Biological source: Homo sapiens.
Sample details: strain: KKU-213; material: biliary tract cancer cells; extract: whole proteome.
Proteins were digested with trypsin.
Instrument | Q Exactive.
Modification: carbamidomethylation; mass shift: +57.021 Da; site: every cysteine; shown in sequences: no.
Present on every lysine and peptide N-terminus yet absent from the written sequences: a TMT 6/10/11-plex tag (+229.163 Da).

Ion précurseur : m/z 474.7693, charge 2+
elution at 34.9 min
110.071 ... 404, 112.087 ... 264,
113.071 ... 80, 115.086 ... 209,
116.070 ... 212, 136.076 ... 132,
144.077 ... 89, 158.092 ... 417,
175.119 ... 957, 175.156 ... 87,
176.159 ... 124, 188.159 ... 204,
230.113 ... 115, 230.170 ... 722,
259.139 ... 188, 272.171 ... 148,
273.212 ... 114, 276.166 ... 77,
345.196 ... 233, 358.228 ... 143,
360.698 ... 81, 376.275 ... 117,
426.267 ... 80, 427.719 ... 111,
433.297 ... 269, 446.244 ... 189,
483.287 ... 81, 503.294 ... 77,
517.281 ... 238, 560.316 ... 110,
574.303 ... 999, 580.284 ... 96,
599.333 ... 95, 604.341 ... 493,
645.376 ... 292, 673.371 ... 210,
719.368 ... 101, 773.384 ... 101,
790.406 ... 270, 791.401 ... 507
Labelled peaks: 175.119: y1; 276.166: y2; 503.294: y5; 604.341: y6; 345.196: b1; 446.244: b2; 517.281: b3; 574.303: b4; 673.371: b5; 158.092: y1-NH3; 259.139: y2-NH3; 645.376: a5; 230.113: int(TAG); 112.087: imm(R-NH3); 230.170: intact tag
Best hit: DTAGVTR - 0.99
Mods: only the fixed ones | Molecular formula: C36[13C]4H70N11[15N]O14 | Error: +0.2 ppm | Cleavages seen: 6 of 6 | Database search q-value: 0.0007 | Protein's organism: Homo sapiens | Precursor neutral mass: 947.524 Da | Stretches of unproven order: none